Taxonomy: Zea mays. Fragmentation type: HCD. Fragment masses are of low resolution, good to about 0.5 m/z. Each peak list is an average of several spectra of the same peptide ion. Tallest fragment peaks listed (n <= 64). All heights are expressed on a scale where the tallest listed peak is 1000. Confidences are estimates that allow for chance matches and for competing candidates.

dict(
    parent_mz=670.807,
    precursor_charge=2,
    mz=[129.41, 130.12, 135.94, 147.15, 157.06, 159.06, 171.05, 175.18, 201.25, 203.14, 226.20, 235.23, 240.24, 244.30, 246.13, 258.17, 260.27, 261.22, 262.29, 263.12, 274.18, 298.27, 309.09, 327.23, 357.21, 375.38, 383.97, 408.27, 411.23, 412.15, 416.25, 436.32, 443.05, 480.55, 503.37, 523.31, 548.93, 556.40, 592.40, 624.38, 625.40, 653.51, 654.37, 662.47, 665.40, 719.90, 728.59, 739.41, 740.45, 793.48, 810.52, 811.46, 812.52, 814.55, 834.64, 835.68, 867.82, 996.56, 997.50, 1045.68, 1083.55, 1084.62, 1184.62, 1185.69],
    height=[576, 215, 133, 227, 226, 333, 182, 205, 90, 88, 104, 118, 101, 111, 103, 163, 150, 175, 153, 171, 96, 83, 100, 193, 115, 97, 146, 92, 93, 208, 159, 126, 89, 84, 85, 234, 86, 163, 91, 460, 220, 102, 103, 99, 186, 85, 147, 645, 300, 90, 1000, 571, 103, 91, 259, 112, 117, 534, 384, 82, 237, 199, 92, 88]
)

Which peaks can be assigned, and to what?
[(175.18, "y1"), (436.32, "y4"), (523.31, "y5"), (624.38, "y6"), (739.41, "y7"), (810.52, "y8"), (996.56, "y9"), (1083.55, "y10"), (1184.62, "y11"), (258.17, "b3"), (240.24, "b3-H2O"), (327.23, "b4-H2O"), (503.37, "a5"), (159.06, "W immonium"), (625.40, "y6 isotope"), (740.45, "y7 isotope"), (811.46, "y8 isotope"), (997.50, "y9 isotope"), (1084.62, "y10 isotope")]

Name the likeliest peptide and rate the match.
GVTSWADTSSSSR (prob. 0.99)

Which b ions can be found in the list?
b3.

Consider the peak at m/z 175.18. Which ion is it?
m/z 175.18 is labelled y1, which refers to the last residue (R), charge 1+.

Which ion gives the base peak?
mz=810.52; ion=y8; description=the last 8 residues (ADTSSSSR), charge 1+

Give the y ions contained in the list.
y1, y4, y5, y6, y7, y8, y9, y10 and y11.